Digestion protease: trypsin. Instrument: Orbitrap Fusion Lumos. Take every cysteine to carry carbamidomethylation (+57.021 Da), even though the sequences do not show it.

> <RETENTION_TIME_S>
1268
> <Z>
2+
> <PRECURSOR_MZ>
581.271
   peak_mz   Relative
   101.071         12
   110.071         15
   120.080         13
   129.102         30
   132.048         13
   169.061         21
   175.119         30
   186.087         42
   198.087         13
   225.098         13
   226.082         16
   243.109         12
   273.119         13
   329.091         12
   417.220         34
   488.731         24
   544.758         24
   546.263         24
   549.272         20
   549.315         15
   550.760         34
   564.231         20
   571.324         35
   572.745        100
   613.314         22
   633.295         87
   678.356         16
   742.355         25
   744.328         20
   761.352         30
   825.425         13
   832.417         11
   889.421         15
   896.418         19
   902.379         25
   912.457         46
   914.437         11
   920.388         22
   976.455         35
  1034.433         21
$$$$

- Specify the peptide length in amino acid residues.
  9 residues long.

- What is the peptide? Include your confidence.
  - GQSFEYM(+15.99)RK (99%)

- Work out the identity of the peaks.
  {"y4+": 613.314, "y5+": 742.355, "y6+": 889.421, "y7+": 976.455, "y7++": 488.731, "b2+": 186.087, "b3+": 273.119, "y1-H2O+": 129.102, "y4-CH4SO+": 549.315, "y5-CH4SO+": 678.356, "y6-CH4SO+": 825.425, "y7-CH4SO+": 912.457, "b2-NH3+": 169.061, "parent-CH4SO++": 549.272, "immonium Q": 101.071, "immonium F": 120.080}